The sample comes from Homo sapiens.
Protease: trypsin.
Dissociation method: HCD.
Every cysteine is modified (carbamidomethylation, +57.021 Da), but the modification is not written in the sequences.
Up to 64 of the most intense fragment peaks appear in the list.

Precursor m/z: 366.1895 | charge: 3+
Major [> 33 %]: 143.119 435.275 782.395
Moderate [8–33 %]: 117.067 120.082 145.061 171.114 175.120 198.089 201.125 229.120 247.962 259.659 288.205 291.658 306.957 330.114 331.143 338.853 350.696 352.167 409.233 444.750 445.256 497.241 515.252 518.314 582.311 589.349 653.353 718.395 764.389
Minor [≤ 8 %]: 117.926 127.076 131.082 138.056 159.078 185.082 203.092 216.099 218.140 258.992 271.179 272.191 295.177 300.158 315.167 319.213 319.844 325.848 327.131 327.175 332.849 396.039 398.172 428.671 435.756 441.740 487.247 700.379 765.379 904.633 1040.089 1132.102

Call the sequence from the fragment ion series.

The precursor appears at m/z 366.1895 with charge 3+; its neutral mass is 1095.547 Da.

For the y series, read from the C-terminus and start from water plus a proton (19.018):
y1 175.120: +156.102 = R
y2 288.205: +113.085 = L/I
y3 435.275: +147.070 = F
y4 582.311: +147.036 = M(+15.99)
y5 653.353: +71.042 = A
y6 782.395: +129.042 = E
Taking the last y ion from MH+ leaves 314.16 = a gap consistent with K + W

The b ions, taken from the N-terminus, build up from a proton (1.007):
b2 145.061: +144.054 = a gap consistent with G + S
b3 216.099: +71.038 = A
b4 315.167: +99.068 = V
b6 515.252: +200.085 = a gap consistent with A + E

Combined: {144.054}AVEAM[+15.9949]FLR. These steps give only the mass of each gap. I and L are not distinguished.

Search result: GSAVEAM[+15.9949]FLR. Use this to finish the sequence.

144.054 Da is GS, whose residues add up to 144.053.
Calculated mass 1095.538 Da; observed 1095.547 Da.

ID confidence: 0.99
Annotated peaks:
  435.275 y3
  143.119 internal AV-CO
  782.395 y6
  288.205 y2
  145.061 b2
  117.067 a2
  175.120 y1
  653.353 y5
  171.114 internal AV
  198.089 b3-H2O
  589.349 y5-CH4SO
  718.395 y6-CH4SO
  582.311 y4
  259.659 y4-CH4SO^2
  497.241 b6-H2O
  120.082 immonium F
  201.125 internal VE-CO
  515.252 b6
  291.658 y4^2
  229.120 internal VE
  518.314 y4-CH4SO
  300.158 internal AVE
  216.099 b3
  218.140 y3^2
  295.177 y5-CH4SO^2
  271.179 y2-NH3
  315.167 b4
  327.175 y5^2
  159.078 internal SA
  131.082 internal SA-CO